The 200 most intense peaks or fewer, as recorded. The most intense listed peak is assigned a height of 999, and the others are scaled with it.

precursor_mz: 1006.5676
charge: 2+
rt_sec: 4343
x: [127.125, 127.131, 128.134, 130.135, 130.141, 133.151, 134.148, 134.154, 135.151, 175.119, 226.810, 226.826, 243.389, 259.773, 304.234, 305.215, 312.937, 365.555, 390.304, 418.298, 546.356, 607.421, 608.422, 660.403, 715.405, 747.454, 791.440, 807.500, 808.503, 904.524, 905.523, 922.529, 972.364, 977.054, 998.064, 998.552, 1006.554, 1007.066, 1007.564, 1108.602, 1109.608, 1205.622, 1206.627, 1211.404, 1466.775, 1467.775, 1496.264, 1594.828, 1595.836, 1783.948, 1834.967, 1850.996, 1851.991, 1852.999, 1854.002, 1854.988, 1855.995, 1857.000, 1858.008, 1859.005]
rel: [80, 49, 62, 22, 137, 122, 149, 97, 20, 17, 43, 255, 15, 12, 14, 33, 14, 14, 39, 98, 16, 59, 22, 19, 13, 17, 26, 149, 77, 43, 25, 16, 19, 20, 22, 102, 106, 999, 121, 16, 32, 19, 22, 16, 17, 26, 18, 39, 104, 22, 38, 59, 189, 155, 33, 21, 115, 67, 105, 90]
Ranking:
* (tmtpro)-IGANMIWDAEK(tmtpro)R, probability 0.99
Modifications: a TMTpro tag on the N-terminus and a TMTpro tag on K11 | Formula: C77[13C]14H148N20[15N]4O24S | Theoretical neutral mass: 2011.1170 Da | Share of listed intensity explained: 35% | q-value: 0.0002 | Residues the ladder does not order: G2-A3, A9-E10
Annotated peaks:
127.125 → tag reporter
127.131 → tag reporter
128.134 → tag reporter
130.135 → tag reporter
130.141 → tag reporter
133.151 → tag reporter
134.148 → tag reporter
134.154 → tag reporter
135.151 → tag reporter
175.119 → y(1)
305.215 → tag ion
390.304 → a(1)
418.298 → b(1)
546.356 → b(3)
607.421 → y(2)
608.422 → y(2) M+1
660.403 → b(4)
791.440 → b(5)
807.500 → y(4)
808.503 → y(4) M+1
904.524 → b(6)
905.523 → b(6) M+1
922.529 → y(5)
1108.602 → y(6)
1205.622 → b(8)
1206.627 → b(8) M+1
1466.775 → y(9)
1467.775 → y(9) M+1
1594.828 → y(11)

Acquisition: Proteolytic enzyme: trypsin. Instrument | Orbitrap Fusion Lumos.